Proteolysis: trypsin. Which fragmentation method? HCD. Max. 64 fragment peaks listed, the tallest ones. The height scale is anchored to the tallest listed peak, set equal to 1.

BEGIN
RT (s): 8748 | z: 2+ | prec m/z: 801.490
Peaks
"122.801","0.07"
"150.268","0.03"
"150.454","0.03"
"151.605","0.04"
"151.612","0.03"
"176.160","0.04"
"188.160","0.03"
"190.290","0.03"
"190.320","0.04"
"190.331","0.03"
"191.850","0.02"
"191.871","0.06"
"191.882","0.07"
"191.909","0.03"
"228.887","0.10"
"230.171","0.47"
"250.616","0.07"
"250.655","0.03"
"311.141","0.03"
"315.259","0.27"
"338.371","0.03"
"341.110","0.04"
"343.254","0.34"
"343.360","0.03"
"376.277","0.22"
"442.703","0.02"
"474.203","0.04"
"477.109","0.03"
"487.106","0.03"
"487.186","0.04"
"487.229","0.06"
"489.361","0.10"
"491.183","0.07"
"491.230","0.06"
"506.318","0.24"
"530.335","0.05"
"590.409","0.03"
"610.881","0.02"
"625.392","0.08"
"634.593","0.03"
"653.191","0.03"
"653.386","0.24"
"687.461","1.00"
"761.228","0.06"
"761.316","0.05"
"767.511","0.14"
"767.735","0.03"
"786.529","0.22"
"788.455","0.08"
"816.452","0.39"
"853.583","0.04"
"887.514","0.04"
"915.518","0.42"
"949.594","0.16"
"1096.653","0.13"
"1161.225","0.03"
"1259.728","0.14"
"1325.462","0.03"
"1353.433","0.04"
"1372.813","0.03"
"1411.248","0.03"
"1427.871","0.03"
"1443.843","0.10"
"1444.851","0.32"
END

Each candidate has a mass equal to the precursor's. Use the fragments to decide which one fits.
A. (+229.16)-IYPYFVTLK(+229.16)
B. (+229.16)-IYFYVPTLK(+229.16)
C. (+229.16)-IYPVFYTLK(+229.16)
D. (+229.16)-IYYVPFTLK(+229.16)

Final answer: B, (+229.16)-IYFYVPTLK(+229.16). b and y ions matched to peaks: 7 for A, 13 for B, 7 for C and 7 for D.

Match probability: 99%
Fragment matches: 230.17 is intact tag, 311.14 is internal YF, 315.26 is a(1), 343.25 is b(1), 376.28 is y(1), 474.20 is internal YFY, 489.36 is y(2), 506.32 is b(2), 590.41 is y(3), 625.39 is a(3), 653.39 is b(3), 687.46 is y(4), 786.53 is y(5), 788.46 is a(4), 816.45 is b(4), 915.52 is b(5), 949.59 is y(6), 1096.65 is y(7), 1259.73 is y(8)